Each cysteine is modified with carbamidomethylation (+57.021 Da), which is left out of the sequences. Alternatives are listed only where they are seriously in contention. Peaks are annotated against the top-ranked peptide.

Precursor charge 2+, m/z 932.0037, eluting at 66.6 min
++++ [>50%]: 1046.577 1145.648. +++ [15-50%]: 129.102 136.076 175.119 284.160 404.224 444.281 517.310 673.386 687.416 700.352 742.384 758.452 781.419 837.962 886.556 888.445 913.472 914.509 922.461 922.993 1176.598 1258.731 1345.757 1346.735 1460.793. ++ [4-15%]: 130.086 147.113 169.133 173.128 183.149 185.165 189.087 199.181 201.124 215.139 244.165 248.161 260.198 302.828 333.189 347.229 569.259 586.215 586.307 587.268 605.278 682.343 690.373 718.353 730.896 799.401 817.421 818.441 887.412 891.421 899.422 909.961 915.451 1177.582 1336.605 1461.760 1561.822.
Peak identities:
  173.128 internal SL-CO
  175.119 y1
  189.087 b2
  201.124 internal SL
  215.139 internal TL
  284.160 b3-H2O
  333.189 y3
  404.224 y4
  517.310 y5
  587.268 b6-H2O
  605.278 b6
  673.386 y13²⁺
  687.416 y7
  700.352 b7-H2O
  718.353 b7
  730.896 y14²⁺
  758.452 y8
  781.419 y15²⁺
  817.421 b8
  837.962 y16²⁺
  886.556 y9
  922.993 p-H2O²⁺
  1046.577 y10
  1145.648 y11
  1176.598 b11
  1258.731 y12
  1345.757 y13
  1460.793 y14
  1561.822 y15
Interpretation: STLTDSLVCKAGIIASAR
Confidence: 99%
Mods: only the fixed ones
Calculated monoisotopic mass: 1861.9931 Da
Matched intensity: 62%
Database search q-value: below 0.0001
Source protein: Elongation factor 2 (Eef2, P58252)
Taxon: Mus musculus
Stretches of unproven order: S1-T2, G12-I13, S16-A17

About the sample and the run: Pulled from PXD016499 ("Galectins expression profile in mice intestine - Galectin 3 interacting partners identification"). Sample organism: Mus musculus. Recorded for this sample: strain: C57BL/6; material: jejunum enterocytes. Protease used: trypsin. Which fragmentation method? HCD.